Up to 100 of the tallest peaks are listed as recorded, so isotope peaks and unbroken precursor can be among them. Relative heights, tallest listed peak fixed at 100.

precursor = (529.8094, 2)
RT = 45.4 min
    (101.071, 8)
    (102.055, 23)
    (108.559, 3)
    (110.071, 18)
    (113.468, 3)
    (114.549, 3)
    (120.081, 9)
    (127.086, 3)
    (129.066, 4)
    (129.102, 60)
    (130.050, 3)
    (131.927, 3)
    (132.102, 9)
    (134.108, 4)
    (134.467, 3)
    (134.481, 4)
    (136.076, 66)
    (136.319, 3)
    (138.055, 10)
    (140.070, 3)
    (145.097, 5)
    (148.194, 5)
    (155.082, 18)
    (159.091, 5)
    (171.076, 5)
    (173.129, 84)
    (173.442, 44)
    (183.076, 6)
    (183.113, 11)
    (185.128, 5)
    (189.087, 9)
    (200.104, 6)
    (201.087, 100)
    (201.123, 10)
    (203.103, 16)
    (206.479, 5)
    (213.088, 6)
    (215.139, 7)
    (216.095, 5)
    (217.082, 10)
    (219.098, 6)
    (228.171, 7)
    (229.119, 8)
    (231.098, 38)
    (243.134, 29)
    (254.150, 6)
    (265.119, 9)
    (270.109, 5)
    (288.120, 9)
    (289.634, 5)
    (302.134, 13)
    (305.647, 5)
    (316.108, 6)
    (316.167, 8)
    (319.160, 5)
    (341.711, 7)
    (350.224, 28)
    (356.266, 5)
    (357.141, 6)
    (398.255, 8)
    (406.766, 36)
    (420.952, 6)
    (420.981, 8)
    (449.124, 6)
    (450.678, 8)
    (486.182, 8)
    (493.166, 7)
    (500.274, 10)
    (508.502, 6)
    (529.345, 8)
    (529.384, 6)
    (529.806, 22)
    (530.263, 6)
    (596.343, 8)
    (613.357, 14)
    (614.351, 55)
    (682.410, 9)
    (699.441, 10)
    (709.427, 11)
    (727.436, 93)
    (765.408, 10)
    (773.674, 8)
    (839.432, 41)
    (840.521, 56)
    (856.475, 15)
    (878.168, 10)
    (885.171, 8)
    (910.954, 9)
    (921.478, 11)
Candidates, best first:
1) KVKEEIIEA, probability 98%
Modifications: none | Molecular formula: C47H83N11O16 | Theoretical neutral mass: 1057.6019 Da | Precursor error: +2.2 ppm | Protein: Vasodilator-stimulated phosphoprotein (VASP, P50552) | Location: 361-369 | Protein's organism: Homo sapiens
Annotated peaks: y_2-H2O 201.087; b_6 727.436; b_7 840.521; b_5 614.351; immonium E 102.055; precursor 2+ 529.806; b_6-H2O 709.427; a_6 699.441; internal KEEI 500.274; b_5-H2O 596.343; b_2 228.171; y_2 219.098; b_3 356.266

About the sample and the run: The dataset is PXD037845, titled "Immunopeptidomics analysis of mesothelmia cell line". Species: Homo sapiens. No enzymatic digestion preceded the measurement of these peptides. Spectrometer: Orbitrap Fusion.